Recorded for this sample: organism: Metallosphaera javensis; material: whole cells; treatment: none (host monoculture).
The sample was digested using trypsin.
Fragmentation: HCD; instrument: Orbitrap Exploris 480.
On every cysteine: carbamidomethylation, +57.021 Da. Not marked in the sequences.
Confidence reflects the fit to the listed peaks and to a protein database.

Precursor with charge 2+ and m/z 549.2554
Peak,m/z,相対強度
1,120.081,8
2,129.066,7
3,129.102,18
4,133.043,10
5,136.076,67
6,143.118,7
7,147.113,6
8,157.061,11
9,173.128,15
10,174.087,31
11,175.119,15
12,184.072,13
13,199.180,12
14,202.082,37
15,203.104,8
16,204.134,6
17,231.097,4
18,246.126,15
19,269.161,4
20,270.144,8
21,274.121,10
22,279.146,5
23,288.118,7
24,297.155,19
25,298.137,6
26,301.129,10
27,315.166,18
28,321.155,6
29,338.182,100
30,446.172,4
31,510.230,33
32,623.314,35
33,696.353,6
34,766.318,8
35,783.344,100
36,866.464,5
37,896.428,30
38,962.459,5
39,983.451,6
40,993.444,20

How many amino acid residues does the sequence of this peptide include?
It contains 9 residues.

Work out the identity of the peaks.
175.119  y1
338.182  y2
510.230  y4
623.314  y5
783.344  y6
896.428  y7
202.082  b2
315.166  b3
321.155  y2-17
766.318  y6-17
184.072  b2-18
297.155  b3-18
298.137  b3-17
174.087  a2
246.126  IC-28 internal
274.121  IC internal
446.172  CIGD internal
133.043  C(cam) immonium
136.076  Y immonium

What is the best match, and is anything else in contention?
#1 NSICIGDYR 0.99

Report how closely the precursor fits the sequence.
Since the calculated m/z is 549.2558, the error works out to -0.8 ppm.

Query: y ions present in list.
y1, y2, y4, y5, y6 and y7.

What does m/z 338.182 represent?
You are looking at y2 at m/z 338.182, which corresponds to the last 2 residues (YR), charge 1+.